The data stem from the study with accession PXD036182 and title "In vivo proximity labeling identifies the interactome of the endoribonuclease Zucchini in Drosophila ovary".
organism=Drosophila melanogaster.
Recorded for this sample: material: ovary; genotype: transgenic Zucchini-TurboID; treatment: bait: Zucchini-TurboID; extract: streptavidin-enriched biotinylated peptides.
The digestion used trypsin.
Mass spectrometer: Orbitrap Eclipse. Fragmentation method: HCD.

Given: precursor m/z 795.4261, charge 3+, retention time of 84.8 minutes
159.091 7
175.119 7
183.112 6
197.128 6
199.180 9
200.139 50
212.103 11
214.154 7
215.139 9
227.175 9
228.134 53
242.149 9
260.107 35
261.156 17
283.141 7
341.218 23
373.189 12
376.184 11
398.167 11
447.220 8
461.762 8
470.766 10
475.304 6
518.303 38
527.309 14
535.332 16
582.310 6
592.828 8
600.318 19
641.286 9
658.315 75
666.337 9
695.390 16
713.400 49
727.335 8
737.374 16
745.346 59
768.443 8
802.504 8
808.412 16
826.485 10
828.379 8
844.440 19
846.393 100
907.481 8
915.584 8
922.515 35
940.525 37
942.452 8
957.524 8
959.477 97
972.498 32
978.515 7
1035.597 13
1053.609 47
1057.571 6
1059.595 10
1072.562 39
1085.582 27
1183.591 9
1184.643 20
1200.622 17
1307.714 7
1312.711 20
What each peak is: 261.156: y2+ | 376.184: y3+ | 447.220: y4+ | 658.315: y6+ | 745.346: y7+ | 846.393: y8+ | 959.477: y9+ | 1072.562: y10+ | 1200.622: y11+ | 666.337: y12++ | 228.134: b2+ | 341.218: b3+ | 768.443: b7+ | 940.525: b9+ | 470.766: b9++ | 1053.609: b10+ | 527.309: b10++ | 1184.643: b11+ | 592.828: b11++ | 1312.711: b12+ | 713.400: b13++ | 641.286: y6-NH3+ | 727.335: y7-H2O+ | 828.379: y8-H2O+ | 942.452: y9-NH3+ | 1183.591: y11-NH3+ | 922.515: b9-H2O+ | 461.762: b9-H2O++ | 1035.597: b10-H2O+ | 518.303: b10-H2O++ | 200.139: a2+ | 197.128: internal TI-H2O | 199.180: internal IL-CO | 212.103: internal PN | 214.154: internal QI-CO | 215.139: internal TI | 227.175: internal IL | 242.149: internal QI | 260.107: internal MQ | 283.141: internal PNA | 373.189: internal IMQ | 398.167: internal PNAD | 600.318: internal PKAMAT
Peptide: [Carbamidomethyl]-GILPKAMATIMQIITSPNADNK, probability 45%
Neutral mass: 2383.256 Da